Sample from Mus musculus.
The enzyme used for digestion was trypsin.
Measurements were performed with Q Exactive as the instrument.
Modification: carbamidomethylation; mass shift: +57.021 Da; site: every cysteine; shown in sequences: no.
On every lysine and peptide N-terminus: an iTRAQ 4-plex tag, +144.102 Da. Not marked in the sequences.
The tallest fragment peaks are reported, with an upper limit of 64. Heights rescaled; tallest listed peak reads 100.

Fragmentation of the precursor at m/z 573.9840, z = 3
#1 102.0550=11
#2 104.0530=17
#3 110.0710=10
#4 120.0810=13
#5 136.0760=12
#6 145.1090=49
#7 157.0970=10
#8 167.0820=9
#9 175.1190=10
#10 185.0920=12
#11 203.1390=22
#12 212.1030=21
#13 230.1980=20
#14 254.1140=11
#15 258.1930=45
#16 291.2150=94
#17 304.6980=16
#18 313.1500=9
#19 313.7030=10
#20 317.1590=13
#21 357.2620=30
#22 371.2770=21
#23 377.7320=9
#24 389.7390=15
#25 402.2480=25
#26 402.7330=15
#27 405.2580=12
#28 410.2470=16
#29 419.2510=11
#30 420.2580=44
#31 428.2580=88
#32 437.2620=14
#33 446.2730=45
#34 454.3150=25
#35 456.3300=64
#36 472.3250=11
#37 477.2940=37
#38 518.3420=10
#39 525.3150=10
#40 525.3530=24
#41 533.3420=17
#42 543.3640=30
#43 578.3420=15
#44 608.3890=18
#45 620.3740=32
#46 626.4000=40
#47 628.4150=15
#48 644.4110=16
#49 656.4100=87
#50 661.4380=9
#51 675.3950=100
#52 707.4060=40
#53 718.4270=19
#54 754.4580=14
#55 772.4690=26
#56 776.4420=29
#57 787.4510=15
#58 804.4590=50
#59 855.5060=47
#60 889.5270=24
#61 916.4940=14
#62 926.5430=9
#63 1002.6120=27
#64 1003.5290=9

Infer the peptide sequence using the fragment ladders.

The neutral mass of the precursor (m/z 573.9840, 3+) is 1718.930 Da.

From the C-terminus, the y series, with water plus one proton (19.018) as its origin:
y1 291.2150: +272.1972 = K(+144.10)
y2 420.2580: +129.0430 = E
y3 533.3420: +113.0840 = L/I
y4 620.3740: +87.0320 = S
y5 707.4060: +87.0320 = S
y6 804.4590: +97.0530 = P
The last y ion falls 915.48 short of MH+, which corresponds to residues left unassigned

For the b series, read from the N-terminus and start from a proton (1.007):
b1 258.1930: +257.1857 = L/I with the terminal +144.10
b3 446.2730: +188.0800 = a gap consistent with G + M, or S + T
b5 656.4100: +210.1370 = a gap consistent with L/I + P
b6 787.4510: +131.0410 = M
b7 916.4940: +129.0430 = E

These steps get as far as L<188.0800><210.1370>MEPSSLEK, leaving the gaps open. I and L are not distinguished.

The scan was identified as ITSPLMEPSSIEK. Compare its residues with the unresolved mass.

188.0800 Da is TS, whose residues add up to 188.080.
210.1370 Da is PL, whose residues add up to 210.137.
Its calculated mass is 1718.937 Da, and the precursor gives 1718.930.

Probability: 99%
Identified fragments: 291.2150 y1; 428.2580 b3-H2O; 656.4100 b5; 804.4590 y6; 145.1090 whole tag; 446.2730 b3; 258.1930 b1; 420.2580 y2; 707.4060 y5; 620.3740 y4; 402.2480 y2-H2O; 230.1980 a1; 533.3420 y3; 104.0530 imm M; 787.4510 b6; 402.7330 y6^2; 628.4150 a5; 916.4940 b7; 185.0920 int. SP; 102.0550 imm E; 525.3150 b4-H2O; 157.0970 int. SP-CO; 167.0820 int. SP-H2O